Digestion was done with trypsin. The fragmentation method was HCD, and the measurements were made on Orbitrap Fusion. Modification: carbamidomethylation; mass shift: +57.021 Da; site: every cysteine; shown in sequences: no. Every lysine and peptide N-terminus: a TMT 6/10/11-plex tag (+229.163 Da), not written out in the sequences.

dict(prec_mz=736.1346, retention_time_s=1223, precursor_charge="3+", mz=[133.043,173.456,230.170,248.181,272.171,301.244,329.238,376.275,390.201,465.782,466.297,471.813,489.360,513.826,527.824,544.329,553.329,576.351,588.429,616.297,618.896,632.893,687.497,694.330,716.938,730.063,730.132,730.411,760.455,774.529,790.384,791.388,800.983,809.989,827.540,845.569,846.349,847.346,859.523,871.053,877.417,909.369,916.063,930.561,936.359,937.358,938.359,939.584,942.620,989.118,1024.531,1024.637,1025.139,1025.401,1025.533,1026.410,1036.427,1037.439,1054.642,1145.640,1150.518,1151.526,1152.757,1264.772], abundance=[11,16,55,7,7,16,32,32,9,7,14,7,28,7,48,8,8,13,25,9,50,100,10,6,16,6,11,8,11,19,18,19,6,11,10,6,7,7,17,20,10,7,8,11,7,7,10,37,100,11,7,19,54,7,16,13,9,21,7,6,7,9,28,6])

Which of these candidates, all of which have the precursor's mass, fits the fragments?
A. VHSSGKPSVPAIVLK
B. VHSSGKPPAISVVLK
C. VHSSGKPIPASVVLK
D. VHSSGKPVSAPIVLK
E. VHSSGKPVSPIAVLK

It is C, VHSSGKPIPASVVLK. Matched b and y ion counts: 16 for A, 20 for B, 25 for C, 16 for D and 16 for E.

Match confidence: confident
Annotation: 376.28 is y1; 489.36 is y2; 588.43 is y3; 687.50 is y4; 774.53 is y5; 845.57 is y6; 942.62 is y7; 471.81 is y7++; 1152.76 is y9; 827.54 is y12++; 871.05 is y13++; 939.58 is y14++; 329.24 is b1; 466.30 is b2; 553.33 is b3; 1054.64 is b6; 527.82 is b6++; 576.35 is b7++; 1264.77 is b8; 632.89 is b8++; 716.94 is b10++; 760.46 is b11++; 809.99 is b12++; 859.52 is b13++; 916.06 is b14++; 800.98 is b12-H2O++; 301.24 is a1; 730.13 is precursor-H2O+++; 230.17 is tag ion